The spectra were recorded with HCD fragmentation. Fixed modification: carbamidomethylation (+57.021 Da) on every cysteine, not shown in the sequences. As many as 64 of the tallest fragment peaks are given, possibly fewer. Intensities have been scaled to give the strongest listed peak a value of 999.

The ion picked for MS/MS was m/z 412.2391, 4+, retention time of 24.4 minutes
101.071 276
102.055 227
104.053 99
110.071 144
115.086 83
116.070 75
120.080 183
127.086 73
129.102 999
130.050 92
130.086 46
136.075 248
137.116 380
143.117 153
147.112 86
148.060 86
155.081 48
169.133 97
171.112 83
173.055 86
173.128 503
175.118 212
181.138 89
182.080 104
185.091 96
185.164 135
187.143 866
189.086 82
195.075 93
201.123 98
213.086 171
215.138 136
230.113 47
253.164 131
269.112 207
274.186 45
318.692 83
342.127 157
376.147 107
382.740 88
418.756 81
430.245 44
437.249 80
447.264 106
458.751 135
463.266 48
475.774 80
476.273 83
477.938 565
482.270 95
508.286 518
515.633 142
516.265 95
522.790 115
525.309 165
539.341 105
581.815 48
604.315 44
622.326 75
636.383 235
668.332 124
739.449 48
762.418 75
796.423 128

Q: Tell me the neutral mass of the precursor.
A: It is 1644.927 Da, since (m/z − 1.00728) × 4 gives that value.

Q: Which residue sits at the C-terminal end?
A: That is arginine (R).

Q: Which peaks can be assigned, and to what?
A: 175.118 -> y1; 274.186 -> y2; 437.249 -> y3; 508.286 -> y4; 636.383 -> y5; 318.692 -> y5^2; 382.740 -> y6^2; 447.264 -> y7^2; 475.774 -> y8^2; 581.815 -> y10^2; 477.938 -> y12^3; 515.633 -> y13^3; 215.138 -> b2; 187.143 -> a2; 482.270 -> internal-IRPD; 102.055 -> imm E; 136.075 -> imm Y; 476.273 -> y8^2 M+1

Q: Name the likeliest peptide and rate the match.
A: TLIRPDGEKKAYVR (99%)

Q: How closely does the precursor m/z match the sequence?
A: -2.3 ppm, based on a calculated m/z of 412.2401.

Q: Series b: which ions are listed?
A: b2.

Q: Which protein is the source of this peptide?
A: Large ribosomal subunit protein uL23 (RPL23A, P62750), residues 126 to 139.

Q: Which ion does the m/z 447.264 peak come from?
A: m/z 447.264 = y7^2; the last 7 residues (EKKAYVR), charge 2+.